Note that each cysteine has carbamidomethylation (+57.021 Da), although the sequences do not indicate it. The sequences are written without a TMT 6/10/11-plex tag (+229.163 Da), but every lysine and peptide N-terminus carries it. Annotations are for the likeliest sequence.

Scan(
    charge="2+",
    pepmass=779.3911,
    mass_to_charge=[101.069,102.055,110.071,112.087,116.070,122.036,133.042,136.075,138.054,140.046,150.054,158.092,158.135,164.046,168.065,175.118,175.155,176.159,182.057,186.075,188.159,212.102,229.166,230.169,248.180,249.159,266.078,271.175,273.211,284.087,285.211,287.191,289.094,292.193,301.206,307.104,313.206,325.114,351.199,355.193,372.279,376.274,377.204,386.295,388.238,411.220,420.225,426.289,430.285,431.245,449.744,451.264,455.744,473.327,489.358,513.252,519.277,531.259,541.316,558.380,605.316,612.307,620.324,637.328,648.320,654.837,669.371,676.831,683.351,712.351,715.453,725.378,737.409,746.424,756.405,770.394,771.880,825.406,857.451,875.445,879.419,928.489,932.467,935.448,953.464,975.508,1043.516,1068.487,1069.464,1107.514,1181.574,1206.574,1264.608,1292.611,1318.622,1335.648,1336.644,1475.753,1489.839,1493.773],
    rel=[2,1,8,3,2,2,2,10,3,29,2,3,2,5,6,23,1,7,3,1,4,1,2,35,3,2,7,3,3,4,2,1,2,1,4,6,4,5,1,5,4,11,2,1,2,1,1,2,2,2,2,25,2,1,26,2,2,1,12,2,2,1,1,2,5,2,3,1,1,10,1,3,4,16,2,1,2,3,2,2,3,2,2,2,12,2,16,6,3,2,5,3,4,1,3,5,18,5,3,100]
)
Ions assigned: 175.118 y1 | 451.264 y3 | 637.328 y5 | 825.406 y7 | 953.464 y8 | 1068.487 y9 | 1181.574 y10 | 377.204 b1 | 605.316 b3 | 1107.514 b8 | 158.092 y1-17 | 271.175 y2-17 | 935.448 y8-18 | 426.289 b2-64 | 541.316 b3-64 | 669.371 b4-64 | 756.405 b5-64 | 857.451 b6-64 | 928.489 b7-64 | 1043.516 b8-64 | 1206.574 b9-64 | 101.069 immonium Q | 112.087 immonium R-17 | 136.075 immonium Y | 230.169 intact tag
Shortlist:
1) M(+15.99)LDQSTADYLR, 0.99
PTMs: oxidation on M1; Explained intensity: 32%; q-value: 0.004; Source protein: Gamma-glutamyltransferase (NEMVEDRAFT_v1g202733, A7RVG4); Location: 354-364; Organism: Nematostella vectensis; Measured neutral mass: 1556.768 Da

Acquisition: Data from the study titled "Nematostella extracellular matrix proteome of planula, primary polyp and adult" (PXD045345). Sampled organism(s): Nematostella vectensis. Recorded for this sample: material: decellularized mesoglea (extracellular matrix). Enzyme: trypsin. The instrument in this experiment was Q Exactive.